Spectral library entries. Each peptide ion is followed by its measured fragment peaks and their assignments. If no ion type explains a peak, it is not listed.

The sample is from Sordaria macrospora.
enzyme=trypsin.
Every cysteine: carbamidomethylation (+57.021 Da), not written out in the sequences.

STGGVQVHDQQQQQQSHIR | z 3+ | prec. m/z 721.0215
peak 171.076 / 25 <b2-H2O>
peak 175.119 / 33 <y1>
peak 189.087 / 34 <b2>
peak 214.119 / 6 <GGV internal>
peak 228.098 / 9 <b3-H2O>
peak 257.125 / 8 <QQ internal>
peak 288.204 / 12 <y2>
peak 303.131 / 10 <b4>
peak 342.177 / 6 <GGVQ internal>
peak 425.262 / 12 <y3>
peak 512.296 / 36 <y4>
peak 640.351 / 47 <y5>
peak 751.385 / 6 <y6-NH3>
peak 766.867 / 25 <y12(2+)>
peak 768.410 / 70 <y6>
peak 871.431 / 7 <y14-H2O(2+)>
peak 871.922 / 14 <y14-NH3(2+)>
peak 896.471 / 59 <y7>
peak 986.985 / 22 <y17(2+)>
peak 1024.529 / 21 <y8>
peak 1265.564 / 8 <b12>
peak 1532.722 / 10 <y12>
peak 1759.863 / 19 <y14>
peak 1955.942 / 100 <y17-NH3>
Confidence: confident

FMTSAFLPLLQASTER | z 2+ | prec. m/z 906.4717
peak 175.119 / 5 <y1>
peak 242.114 / 3 <TSA-H2O internal>
peak 251.121 / 10 <a2>
peak 260.123 / 2 <TSA internal>
peak 279.116 / 6 <b2>
peak 288.134 / 4 <SAF-H2O internal>
peak 306.144 / 3 <SAF internal>
peak 362.157 / 3 <b3-H2O>
peak 380.162 / 3 <b3>
peak 407.191 / 3 <TSAF internal>
peak 492.232 / 4 <y4>
peak 538.233 / 3 <b5>
peak 563.277 / 4 <y5>
peak 667.286 / 3 <b6-H2O>
peak 691.339 / 6 <y6>
peak 780.369 / 2 <b7-H2O>
peak 804.418 / 4 <y7>
peak 997.539 / 4 <y9-NH3>
peak 1014.557 / 100 <y9>
peak 1127.638 / 22 <y10>
peak 1274.706 / 21 <y11>
peak 1345.747 / 5 <y12>
peak 1432.755 / 2 <y13>
Confidence: confident

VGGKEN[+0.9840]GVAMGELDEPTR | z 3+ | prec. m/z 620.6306
peak 129.100 / 8 <a2>
peak 157.097 / 4 <b2>
peak 159.077 / 2 <GE-CO internal>
peak 175.089 / 5 <AM-CO internal>
peak 175.119 / 8 <y1>
peak 186.124 / 3 <a3>
peak 187.071 / 10 <GE internal>
peak 189.069 / 4 <MG internal>
peak 203.084 / 3 <AM internal>
peak 245.076 / 3 <EN[+0.9840] internal>
peak 300.154 / 3 <GEL internal>
peak 318.111 / 8 <MGE internal>
peak 342.213 / 2 <b4>
peak 356.192 / 8 <y3-NH3>
peak 373.219 / 41 <y3>
peak 471.255 / 4 <b5>
peak 484.247 / 7 <y4-H2O>
peak 502.261 / 51 <y4>
peak 558.289 / 2 <a6>
peak 586.281 / 7 <b6>
peak 615.307 / 6 <a7>
peak 617.289 / 67 <y5>
peak 625.292 / 2 <b7-H2O>
peak 643.304 / 12 <b7>
peak 724.357 / 4 <b8-H2O>
peak 730.371 / 50 <y6>
peak 742.371 / 23 <b8>
peak 785.414 / 3 <a9>
peak 795.392 / 5 <b9-H2O>
peak 813.409 / 48 <b9>
peak 841.402 / 2 <y7-H2O>
peak 859.417 / 23 <y7>
peak 898.424 / 7 <y8-H2O>
peak 916.436 / 100 <y8>
peak 926.434 / 2 <b10-H2O>
peak 944.451 / 9 <b10>
peak 1029.462 / 2 <y9-H2O>
peak 1047.472 / 26 <y9>
peak 1118.516 / 15 <y10>
peak 1130.508 / 12 <b12>
peak 1199.572 / 3 <y11-H2O>
peak 1760.793 / 5 <y17>
Confidence: confident

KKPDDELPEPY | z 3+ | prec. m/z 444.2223
peak 102.054 / 5 <imm. E>
peak 129.102 / 14 <b2(2+)>
peak 136.076 / 18 <imm. Y>
peak 182.081 / 13 <y1>
peak 199.107 / 11 <PE-CO internal>
peak 213.088 / 2 <PD internal>
peak 227.102 / 36 <PE internal>
peak 245.076 / 4 <DE internal>
peak 257.197 / 6 <b2>
peak 279.134 / 100 <y2>
peak 324.155 / 7 <PEP internal>
peak 328.113 / 7 <PDD internal>
peak 341.179 / 1 <KPD internal>
peak 357.176 / 1 <b6(2+)>
peak 404.713 / 2 <b7-H2O(2+)>
peak 413.718 / 17 <b7(2+)>
peak 457.156 / 13 <PDDE internal>
peak 462.244 / 8 <b8(2+)>
peak 526.762 / 6 <b9(2+)>
peak 570.242 / 14 <PDDEL internal>
peak 713.340 / 9 <b6>
peak 808.419 / 4 <b7-H2O>
peak 809.397 / 5 <b7-NH3>
peak 826.431 / 45 <b7>
Confidence: confident